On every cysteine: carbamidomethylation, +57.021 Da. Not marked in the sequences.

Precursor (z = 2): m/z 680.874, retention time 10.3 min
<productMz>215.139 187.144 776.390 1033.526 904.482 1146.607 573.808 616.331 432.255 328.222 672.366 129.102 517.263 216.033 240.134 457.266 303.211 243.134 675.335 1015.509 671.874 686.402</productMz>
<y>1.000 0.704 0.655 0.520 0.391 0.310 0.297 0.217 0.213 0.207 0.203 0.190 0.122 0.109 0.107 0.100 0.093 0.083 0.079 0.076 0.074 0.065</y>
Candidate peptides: {"TLIEKTNEERK": "confident"}
Theoretical neutral mass: 1359.7358 Da
Explained intensity: 93%
Protein: Clusterin (CLU, P10909)
Residues: 58-68
Stretches of unproven order: T1-L2, N7-E8, R10-K11
What each peak is: 129.102 -> y1-H2O+ | 187.144 -> a2+ | 215.139 -> b2+ | 243.134 -> int IE | 303.211 -> y2+ | 328.222 -> b3+ | 432.255 -> y3+ | 457.266 -> b4+ | 517.263 -> y8++ | 573.808 -> y9++ | 671.874 -> precursor-H2O++ | 672.366 -> precursor-NH3++ | 675.335 -> y5+ | 686.402 -> b6+ | 776.390 -> y6+ | 904.482 -> y7+ | 1015.509 -> y8-H2O+ | 1033.526 -> y8+ | 1146.607 -> y9+

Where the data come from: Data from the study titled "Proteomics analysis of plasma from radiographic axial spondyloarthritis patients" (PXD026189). The sample originates from Homo sapiens. Recorded for this sample: material: depleted plasma; time: baseline; treatment: none (pre-treatment); clinical group: axial spondyloarthritis, non-responder. Digest: trypsin. The instrument used was Q Exactive HF.